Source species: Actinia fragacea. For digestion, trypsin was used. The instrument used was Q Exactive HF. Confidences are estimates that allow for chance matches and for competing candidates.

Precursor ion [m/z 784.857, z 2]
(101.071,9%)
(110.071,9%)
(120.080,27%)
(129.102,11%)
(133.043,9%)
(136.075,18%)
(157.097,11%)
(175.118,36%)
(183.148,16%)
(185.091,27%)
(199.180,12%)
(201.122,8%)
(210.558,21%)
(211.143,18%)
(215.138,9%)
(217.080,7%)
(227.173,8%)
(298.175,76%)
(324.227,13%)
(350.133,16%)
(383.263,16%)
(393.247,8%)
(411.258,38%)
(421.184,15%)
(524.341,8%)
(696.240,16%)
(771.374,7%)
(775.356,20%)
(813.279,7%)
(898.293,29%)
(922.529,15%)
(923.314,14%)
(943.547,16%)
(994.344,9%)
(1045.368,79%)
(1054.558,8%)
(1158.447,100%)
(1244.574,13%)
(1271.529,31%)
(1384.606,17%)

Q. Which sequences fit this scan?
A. SPLIIFSDC[+57.0215]DMDR (99%)

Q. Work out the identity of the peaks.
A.
1158.45  y9
1045.37  y8
298.18  b3
411.26  b4
175.12  y1
1271.53  y10
898.29  y7
120.08  imm. F
185.09  b2
211.14  internal PL
1384.61  y11
183.15  internal PL-CO
696.24  y5
350.13  internal FSD
383.26  a4
421.18  y3
324.23  internal PLI
199.18  internal LI-CO
157.10  a2
133.04  imm. C(cam)
524.34  b5
393.25  b4-H2O
227.17  internal LI

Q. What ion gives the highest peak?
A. m/z 1158.447 is identified as y9, representing the last 9 residues (IFSDCDMDR), charge 1+.

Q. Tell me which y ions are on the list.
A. y1, y3, y5, y7, y8, y9, y10 and y11.

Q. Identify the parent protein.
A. 10-formyltetrahydrofolate dehydrogenase (LOC116305890, A0A6P8IXC6, Actinia tenebrosa), residues 702 to 714.

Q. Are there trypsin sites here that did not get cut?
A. None were missed.